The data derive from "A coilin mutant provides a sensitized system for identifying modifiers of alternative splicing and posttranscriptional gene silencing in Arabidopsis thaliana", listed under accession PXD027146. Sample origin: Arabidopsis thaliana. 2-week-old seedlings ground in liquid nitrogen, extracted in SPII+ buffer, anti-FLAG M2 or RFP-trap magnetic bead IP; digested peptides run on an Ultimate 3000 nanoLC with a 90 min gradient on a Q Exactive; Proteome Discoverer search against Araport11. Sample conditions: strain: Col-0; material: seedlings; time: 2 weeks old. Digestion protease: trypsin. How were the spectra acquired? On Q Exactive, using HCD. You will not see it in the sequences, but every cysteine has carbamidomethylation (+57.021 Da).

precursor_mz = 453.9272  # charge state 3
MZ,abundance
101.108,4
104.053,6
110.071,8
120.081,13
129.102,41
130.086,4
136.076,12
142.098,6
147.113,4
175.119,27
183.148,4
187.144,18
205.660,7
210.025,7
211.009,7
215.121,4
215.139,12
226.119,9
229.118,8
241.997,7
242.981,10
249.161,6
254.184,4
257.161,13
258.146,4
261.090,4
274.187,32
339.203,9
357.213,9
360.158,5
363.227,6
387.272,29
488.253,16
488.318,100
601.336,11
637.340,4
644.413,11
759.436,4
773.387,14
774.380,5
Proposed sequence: KVEMLDGVTIVR - confident
Molecular formula: C59H106N16O18S
Theoretical neutral mass: 1358.7592 Da
Matched intensity: 67%
Bond coverage: 9 of 11
Measured neutral mass: 1358.760 Da
Stretches of unproven order: K1-E3
Matched peaks:
| m/z | ion |
|---|---|
| 175.119 | y1 +R |
| 274.187 | y2 +V |
| 387.272 | y3 +I |
| 488.318 | y4 +T |
| 644.413 | y6 +GV |
| 759.436 | y7 +D |
| 357.213 | b3 +KVE |
| 488.253 | b4 +M |
| 601.336 | b5 +L |
| 773.387 | b7 +DG |
| 257.161 | y2-NH3 |
| 339.203 | b3-H2O |
| 101.108 | a1 |
| 187.144 | internal TI-CO |
| 215.139 | internal TI |
| 229.118 | internal VE |
| 258.146 | internal GVT |
| 261.090 | internal EM |
| 360.158 | internal VEM |
| 104.053 | M immonium |